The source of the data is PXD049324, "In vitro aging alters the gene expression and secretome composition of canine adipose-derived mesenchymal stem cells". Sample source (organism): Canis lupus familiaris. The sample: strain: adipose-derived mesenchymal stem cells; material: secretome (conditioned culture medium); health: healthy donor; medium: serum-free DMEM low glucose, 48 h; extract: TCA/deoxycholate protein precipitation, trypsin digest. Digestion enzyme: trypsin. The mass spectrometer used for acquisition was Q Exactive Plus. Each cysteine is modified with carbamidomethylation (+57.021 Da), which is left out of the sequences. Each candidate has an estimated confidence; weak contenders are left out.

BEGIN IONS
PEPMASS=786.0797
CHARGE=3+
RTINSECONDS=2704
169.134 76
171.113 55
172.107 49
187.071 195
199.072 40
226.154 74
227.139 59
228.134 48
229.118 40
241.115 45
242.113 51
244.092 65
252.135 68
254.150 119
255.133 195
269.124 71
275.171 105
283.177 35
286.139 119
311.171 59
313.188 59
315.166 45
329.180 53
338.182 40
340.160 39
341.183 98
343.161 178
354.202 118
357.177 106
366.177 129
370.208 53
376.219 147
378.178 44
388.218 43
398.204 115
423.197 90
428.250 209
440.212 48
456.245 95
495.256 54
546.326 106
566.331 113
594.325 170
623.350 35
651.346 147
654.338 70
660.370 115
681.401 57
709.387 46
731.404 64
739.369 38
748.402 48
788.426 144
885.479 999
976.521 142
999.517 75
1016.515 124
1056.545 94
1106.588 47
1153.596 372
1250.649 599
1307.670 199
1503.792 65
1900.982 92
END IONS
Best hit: GEVGLPGVSGPVGPPGNPGANGLTGAK - almost certain
Modifications: none | Calculated monoisotopic mass: 2355.2183 Da | Mass error: -0.4 ppm | Backbone bonds with an ion: 18 of 26 | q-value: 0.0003 | Protein match: Collagen alpha-2(I) chain (COL1A2, O46392) | Order taken from the database: G1-E2, P6-V8, S9-G10, P11-V12, G22-L23, G25-K27
Fragment annotation: 275.171 y3; 376.219 y4; 546.326 y6; 660.370 y7; 731.404 y8; 788.426 y9; 885.479 y10; 999.517 y11; 1056.545 y12; 1153.596 y13; 1250.649 y14; 1307.670 y15; 654.338 y15^2+; 1503.792 y17; 1900.982 y22; 187.071 b2; 286.139 b3; 343.161 b4; 456.245 b5; 709.387 b8; 1106.588 b13; 315.166 a4; 428.250 a5; 171.113 internal GL; 229.118 internal EV; 242.113 internal SGP; 252.135 internal GPP; 254.150 internal PGV; 269.124 internal PGN; 311.171 internal GPVG; 329.180 internal GLTG; 340.160 internal NPGA; 341.183 internal PGVS; 366.177 internal PPGN; 398.204 internal PGVSG; 423.197 internal PGNPG; 495.256 internal PGVSGP